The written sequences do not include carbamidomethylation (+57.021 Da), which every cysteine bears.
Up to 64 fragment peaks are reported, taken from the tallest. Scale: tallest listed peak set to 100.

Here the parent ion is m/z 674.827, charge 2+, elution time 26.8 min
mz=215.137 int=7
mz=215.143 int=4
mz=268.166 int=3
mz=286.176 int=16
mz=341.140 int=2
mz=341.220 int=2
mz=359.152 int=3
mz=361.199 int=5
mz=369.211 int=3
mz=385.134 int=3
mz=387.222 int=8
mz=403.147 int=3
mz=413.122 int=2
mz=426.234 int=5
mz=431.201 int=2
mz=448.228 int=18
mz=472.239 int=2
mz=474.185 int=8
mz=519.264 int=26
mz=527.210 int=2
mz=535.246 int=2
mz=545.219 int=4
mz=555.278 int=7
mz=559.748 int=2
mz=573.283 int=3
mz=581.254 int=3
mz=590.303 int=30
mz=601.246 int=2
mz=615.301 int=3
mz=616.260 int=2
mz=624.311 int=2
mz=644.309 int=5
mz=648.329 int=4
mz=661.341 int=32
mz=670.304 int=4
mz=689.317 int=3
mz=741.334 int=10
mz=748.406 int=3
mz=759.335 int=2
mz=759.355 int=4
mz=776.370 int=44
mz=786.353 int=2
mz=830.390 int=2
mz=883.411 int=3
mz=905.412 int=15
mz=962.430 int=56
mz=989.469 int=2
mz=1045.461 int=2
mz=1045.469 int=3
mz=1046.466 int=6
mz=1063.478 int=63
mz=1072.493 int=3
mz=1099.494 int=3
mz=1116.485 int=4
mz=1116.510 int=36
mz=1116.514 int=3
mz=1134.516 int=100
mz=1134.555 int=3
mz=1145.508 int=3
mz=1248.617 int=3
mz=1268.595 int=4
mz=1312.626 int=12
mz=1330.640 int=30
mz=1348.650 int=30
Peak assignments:
- y2, 361.199
- y3, 448.228
- y4, 519.264
- y5, 590.303
- y6, 661.341
- y7, 776.370
- y8, 905.412
- y9, 962.430
- y10, 1063.478
- y11, 1134.516
- y12²⁺, 624.311
- b2, 215.137
- b3, 286.176
- b4, 387.222
- b6, 573.283
- b8, 759.355
- b9, 830.390
- y3-NH3, 431.201
- y6-NH3, 644.309
- y7-NH3, 759.335
- y10-H2O, 1045.469
- y10-NH3, 1046.466
- y11-H2O, 1116.510
- y12-H2O²⁺, 615.301
- b3-H2O, 268.166
- b4-H2O, 369.211
- b5-H2O, 426.234
- b6-H2O, 555.278
- b7-H2O, 670.304
- b8-H2O, 741.334
- b10-H2O, 883.411
- prec, 1348.650
- int TGED, 403.147
Leading candidate: TLATGEDAAASWR (0.99)
Modifications: none
Elemental formula: C57H89N17O21
Calculated monoisotopic mass: 1347.6419 Da
Backbone bonds with an ion: 11 of 12
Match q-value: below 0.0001
From protein: Histidinol dehydrogenase (hisD, Q9A5V1)
Position in protein: 288-300
Taxon: Caulobacter vibrioides
Observed mass: 1347.639 Da

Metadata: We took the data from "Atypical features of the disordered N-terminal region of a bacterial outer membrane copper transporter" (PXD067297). Material from Caulobacter vibrioides NA1000 was analysed. Enzyme used for proteolysis: trypsin. Recorded on timsTOF Pro.